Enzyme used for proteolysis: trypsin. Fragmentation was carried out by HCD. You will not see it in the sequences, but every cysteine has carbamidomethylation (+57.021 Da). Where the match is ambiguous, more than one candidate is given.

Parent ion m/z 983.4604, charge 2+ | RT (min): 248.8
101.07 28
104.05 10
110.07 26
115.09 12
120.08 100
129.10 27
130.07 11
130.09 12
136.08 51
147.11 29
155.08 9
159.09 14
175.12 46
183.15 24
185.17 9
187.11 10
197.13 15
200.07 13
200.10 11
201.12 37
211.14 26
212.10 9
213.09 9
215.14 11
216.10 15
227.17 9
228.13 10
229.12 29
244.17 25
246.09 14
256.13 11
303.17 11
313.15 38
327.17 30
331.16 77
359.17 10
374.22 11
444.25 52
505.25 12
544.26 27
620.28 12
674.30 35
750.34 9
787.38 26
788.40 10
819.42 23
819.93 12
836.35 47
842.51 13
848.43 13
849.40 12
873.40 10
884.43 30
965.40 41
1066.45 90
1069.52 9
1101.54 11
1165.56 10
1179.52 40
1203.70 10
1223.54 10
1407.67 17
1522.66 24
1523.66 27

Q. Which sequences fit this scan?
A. [Carbamyl]-SSLLDDLLTESEDMAQR, probability 0.99

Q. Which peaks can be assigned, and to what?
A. 175.12 = y1 | 374.22 = y3 | 505.25 = y4 | 620.28 = y5 | 836.35 = y7 | 965.40 = y8 | 1066.45 = y9 | 1179.52 = y10 | 1407.67 = y12 | 1522.66 = y13 | 331.16 = b3 | 444.25 = b4 | 674.30 = b6 | 787.38 = b7 | 200.07 = b2-H2O | 313.15 = b3-H2O | 303.17 = a3 | 197.13 = internal LT-H2O | 200.10 = internal AQ | 201.12 = internal SL | 215.14 = internal LT | 227.17 = internal LL | 229.12 = internal LD | 101.07 = immonium Q | 104.05 = immonium M | 1523.66 = y13 iso1

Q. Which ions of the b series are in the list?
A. b3, b4, b6 and b7.

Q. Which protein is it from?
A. Dynamin-1-like protein (DNM1L, O00429), residues 693 to 709.

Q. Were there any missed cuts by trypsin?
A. None present.